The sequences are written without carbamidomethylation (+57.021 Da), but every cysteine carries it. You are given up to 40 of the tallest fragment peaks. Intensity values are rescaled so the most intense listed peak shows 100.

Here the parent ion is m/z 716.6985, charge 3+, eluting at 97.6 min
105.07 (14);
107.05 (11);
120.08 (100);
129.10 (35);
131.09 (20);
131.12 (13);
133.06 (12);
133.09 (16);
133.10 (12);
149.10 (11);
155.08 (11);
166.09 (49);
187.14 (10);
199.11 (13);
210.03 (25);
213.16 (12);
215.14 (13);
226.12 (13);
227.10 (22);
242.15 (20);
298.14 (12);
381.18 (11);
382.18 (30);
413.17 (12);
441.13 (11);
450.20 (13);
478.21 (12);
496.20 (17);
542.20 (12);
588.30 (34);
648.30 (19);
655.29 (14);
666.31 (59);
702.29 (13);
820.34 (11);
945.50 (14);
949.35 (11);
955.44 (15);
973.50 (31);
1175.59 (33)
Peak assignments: 166.09 y1 +F, 1175.59 y10, 588.30 y10(2+), 155.08 b2 +PG, 381.18 b4 +PE, 496.20 b5 +D, 666.31 b7 +IG, 973.50 b10 +PPI, 648.30 b7-18, 945.50 a10, 199.11 internal-PE-28, 227.10 internal-PE, 298.14 internal-PEA, 413.17 internal-PEAD, 655.29 internal-PEADEL, 120.08 F immonium
Ranking:
1. PGPEDIGPPIPEADELLNKF: 90%
Mass error: -2.3 ppm; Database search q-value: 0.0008; Source protein: AP-2 complex subunit alpha-1 (AP2A1, O95782)

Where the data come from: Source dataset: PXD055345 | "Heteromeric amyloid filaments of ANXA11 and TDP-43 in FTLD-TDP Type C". Material from Homo sapiens was analysed. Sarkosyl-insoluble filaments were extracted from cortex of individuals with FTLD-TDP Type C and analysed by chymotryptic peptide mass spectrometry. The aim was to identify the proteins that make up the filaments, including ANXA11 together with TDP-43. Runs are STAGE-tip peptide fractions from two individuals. Proteins were digested with chymotrypsin. Mass spectrometer Q Exactive Plus, fragmentation HCD.